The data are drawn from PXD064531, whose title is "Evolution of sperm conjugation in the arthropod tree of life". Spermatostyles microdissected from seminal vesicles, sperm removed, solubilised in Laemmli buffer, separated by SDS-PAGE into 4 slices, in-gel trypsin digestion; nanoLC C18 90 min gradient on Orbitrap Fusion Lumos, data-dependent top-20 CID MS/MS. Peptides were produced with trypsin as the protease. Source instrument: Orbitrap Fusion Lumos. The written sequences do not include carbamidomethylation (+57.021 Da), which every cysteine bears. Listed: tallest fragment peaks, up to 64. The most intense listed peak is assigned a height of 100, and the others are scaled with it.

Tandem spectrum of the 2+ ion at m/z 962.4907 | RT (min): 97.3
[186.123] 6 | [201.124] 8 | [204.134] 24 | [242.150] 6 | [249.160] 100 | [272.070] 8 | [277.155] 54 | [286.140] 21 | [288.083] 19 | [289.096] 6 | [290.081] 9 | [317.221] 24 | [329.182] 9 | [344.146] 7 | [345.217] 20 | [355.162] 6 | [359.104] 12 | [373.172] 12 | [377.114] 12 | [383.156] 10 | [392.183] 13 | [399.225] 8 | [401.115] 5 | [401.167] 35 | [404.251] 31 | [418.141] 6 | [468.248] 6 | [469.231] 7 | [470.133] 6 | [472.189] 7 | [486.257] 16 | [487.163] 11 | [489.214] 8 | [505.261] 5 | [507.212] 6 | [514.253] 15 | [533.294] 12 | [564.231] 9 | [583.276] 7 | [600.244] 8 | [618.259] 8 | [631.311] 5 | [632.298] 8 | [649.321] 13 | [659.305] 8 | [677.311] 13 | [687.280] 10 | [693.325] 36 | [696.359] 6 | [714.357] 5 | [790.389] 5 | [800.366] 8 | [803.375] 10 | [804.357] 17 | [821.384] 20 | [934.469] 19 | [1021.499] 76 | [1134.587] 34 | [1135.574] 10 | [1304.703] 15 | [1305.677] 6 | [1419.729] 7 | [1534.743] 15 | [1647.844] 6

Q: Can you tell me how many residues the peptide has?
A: Residue count: 17.

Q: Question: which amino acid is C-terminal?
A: K, lysine.

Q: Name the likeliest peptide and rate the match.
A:
1. IYLDDGLISLQCESIGK (almost certain, 99%)

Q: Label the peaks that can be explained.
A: y2-H2O 186.12; internal-IS 201.12; y2 204.13; internal-LQ 242.15; a2 249.16; internal-CE-H2O 272.07; b2 277.16; internal-DGL 286.14; internal-DDG 288.08; internal-QC 289.10; internal-CE 290.08; y3 317.22; internal-SLQ 329.18; internal-LDD 344.15; internal-CES-H2O 359.10; internal-CES 377.11; internal-YLD 392.18; internal-DGLI 399.23; internal-LDDG 401.17; y4 404.25; internal-QCE 418.14; internal-SLQC 489.21; internal-YLDD 507.21; y5 533.29; a6 649.32; b6-H2O 659.31; b6 677.31; y6 693.33; y7-H2O 803.38; y7-NH3 804.36; y7 821.38; y8 934.47; y9 1021.50; y10 1134.59; y13 1419.73; y14 1534.74

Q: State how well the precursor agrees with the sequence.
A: Calc. m/z 962.4902, error +0.5 ppm.

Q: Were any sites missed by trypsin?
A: Missed cleavages: none.

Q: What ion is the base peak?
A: Peak at m/z 249.160, assigned a2: the first 2 residues (IY), charge 1+, minus CO.